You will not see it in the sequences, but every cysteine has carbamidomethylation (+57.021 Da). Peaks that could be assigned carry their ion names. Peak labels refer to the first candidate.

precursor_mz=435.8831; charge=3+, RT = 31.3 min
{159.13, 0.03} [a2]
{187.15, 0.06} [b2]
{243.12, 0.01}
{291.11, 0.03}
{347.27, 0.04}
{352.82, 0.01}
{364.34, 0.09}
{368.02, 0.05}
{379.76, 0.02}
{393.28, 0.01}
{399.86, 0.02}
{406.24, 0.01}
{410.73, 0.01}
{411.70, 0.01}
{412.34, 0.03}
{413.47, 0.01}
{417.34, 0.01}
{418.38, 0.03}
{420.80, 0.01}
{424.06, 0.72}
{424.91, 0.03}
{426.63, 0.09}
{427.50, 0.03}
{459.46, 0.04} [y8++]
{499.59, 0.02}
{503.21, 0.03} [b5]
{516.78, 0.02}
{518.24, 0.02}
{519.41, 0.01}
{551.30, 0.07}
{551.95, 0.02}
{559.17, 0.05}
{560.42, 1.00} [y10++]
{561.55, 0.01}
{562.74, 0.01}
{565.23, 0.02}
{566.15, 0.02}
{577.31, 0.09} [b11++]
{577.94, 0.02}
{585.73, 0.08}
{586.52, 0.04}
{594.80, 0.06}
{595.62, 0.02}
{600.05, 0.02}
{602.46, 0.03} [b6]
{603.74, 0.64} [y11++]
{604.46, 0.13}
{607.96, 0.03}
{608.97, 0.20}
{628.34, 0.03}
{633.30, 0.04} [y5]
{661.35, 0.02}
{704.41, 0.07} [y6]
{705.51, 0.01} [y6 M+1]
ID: VSSDNVADLHDK[Label:13C(6)]
Probability: 99%
Calculated mass: 1304.6304 Da
Share of listed intensity explained: 48%

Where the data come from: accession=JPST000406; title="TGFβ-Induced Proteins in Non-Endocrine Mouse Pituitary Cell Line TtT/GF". The sample derives from Mus musculus. Conditions of this sample: strain: TtT/GF; material: cultured cells; silac mix: vehicle (light) and TGFβ (heavy); fraction: fraction 4. Proteolysis: trypsin. The instrument in this experiment was LTQ Orbitrap. Fragment tolerance: 0.5 m/z.